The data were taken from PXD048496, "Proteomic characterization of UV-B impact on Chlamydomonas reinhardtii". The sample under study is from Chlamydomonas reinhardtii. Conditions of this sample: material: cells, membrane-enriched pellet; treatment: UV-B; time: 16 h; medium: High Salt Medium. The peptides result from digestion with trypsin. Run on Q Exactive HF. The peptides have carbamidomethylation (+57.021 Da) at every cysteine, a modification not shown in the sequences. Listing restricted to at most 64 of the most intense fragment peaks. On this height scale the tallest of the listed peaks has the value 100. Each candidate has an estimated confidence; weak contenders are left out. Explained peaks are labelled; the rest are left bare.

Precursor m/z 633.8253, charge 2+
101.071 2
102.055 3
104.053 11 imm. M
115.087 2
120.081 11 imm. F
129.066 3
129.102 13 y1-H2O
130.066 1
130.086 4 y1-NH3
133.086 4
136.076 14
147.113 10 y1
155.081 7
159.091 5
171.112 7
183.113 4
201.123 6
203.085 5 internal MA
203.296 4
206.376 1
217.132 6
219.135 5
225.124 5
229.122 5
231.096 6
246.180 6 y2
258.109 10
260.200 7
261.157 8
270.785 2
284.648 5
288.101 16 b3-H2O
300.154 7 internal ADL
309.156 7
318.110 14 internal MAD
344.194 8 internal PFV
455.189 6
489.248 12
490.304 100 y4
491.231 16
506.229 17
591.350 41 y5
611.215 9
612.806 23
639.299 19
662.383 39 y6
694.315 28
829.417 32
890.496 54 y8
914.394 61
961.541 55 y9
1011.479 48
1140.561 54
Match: SSMADLATPFVK
Probability: 0.99
PTMs: none
Formula: C56H91N13O18S
Calculated monoisotopic mass: 1265.6326 Da
Mass error: +2.7 ppm
Backbone bonds with an ion: 7 of 11
From protein: Coatomer subunit alpha (CHLRE_13g565850v5, A0A2K3CZA0)
Neutral mass: 1265.636 Da
Order not shown by the fragments: S1-M3, D5-L6, P9-F10